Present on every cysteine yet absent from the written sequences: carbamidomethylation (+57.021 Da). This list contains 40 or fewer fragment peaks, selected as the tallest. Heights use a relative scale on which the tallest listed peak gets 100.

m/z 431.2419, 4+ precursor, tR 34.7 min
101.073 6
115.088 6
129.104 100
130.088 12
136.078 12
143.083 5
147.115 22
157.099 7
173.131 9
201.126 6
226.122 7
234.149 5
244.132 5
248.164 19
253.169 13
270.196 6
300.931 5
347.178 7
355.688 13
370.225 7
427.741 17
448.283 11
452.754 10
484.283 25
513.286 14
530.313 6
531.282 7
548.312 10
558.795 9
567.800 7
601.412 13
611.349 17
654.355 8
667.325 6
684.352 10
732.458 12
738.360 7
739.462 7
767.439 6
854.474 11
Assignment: IRQDNGALDKYSITK (99%)
Mods: none | Monoisotopic mass: 1720.9108 Da | Bonds covered: 11 of 14 | From protein: DNA-directed RNA polymerase subunit beta (rpoB, A0AAW9JRT0) | Protein positions: 699-713 | Organism: Carnobacterium maltaromaticum | Stretches of unproven order: I1-R2, Q3-D4, S12-I13
Assigned peaks: 147.115 y1, 248.164 y2, 448.283 y4, 611.349 y5, 370.225 y6²⁺, 854.474 y7, 427.741 y7²⁺, 484.283 y8²⁺, 548.312 y10²⁺, 270.196 b2, 513.286 b4, 684.352 b6, 129.104 y1-H2O, 130.088 y1-NH3, 253.169 b2-NH3, 667.325 b6-NH3, 738.360 b7-NH3, 173.131 internal-SI-CO, 201.126 internal-SI, 244.132 internal-DK, 101.073 Imm-Q, 136.078 Imm-Y

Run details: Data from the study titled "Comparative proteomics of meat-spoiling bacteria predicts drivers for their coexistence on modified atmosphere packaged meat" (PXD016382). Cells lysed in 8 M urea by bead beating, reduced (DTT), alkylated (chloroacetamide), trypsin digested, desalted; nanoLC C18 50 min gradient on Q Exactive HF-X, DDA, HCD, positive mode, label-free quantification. Sample details: material: bacterial cells; medium: meat simulation medium; time: exponential growth phase. Peptides were generated by digestion with trypsin. Fragmentation was carried out by HCD, with Q Exactive HF-X as the instrument.